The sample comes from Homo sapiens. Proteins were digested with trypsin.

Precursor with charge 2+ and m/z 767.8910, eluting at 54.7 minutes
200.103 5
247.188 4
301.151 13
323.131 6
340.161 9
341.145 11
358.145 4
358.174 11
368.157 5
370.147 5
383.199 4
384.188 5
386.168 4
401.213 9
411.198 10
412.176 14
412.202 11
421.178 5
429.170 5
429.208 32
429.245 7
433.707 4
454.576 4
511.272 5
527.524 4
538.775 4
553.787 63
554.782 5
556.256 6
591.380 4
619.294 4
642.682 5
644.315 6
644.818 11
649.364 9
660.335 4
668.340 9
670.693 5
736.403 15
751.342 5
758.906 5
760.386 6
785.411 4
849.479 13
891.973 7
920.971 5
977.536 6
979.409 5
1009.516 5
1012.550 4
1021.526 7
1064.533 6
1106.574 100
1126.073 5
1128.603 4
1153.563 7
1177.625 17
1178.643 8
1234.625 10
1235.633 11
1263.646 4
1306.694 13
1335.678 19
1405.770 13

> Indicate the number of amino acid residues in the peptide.
14 amino acid residues.

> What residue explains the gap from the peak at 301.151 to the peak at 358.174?
gap=57.023; residue=glycine (G); residue mass=57.021

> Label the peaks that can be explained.
- y5, 649.364
- y6, 736.403
- y7, 849.479
- y8, 1009.516
- y9, 1106.574
- y9(2+), 553.787
- y10, 1177.625
- y11, 1234.625
- y12, 1335.678
- y12(2+), 668.340
- b2, 200.103
- b3, 301.151
- b4, 358.174
- b5, 429.208
- b4-H2O, 340.161
- b4-NH3, 341.145
- b5-H2O, 411.198
- b5-NH3, 412.176
- a5, 401.213
- y11 M+1, 1235.633

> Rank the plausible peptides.
AQTGAPC[Carbamidomethyl]LSFDIVR (99%)

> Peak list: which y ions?
y5, y6, y7, y8, y9, y10, y11 and y12.

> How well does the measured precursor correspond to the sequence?
The error is +4.2 ppm relative to the theoretical m/z of 767.8878.

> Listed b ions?
b2, b3, b4 and b5.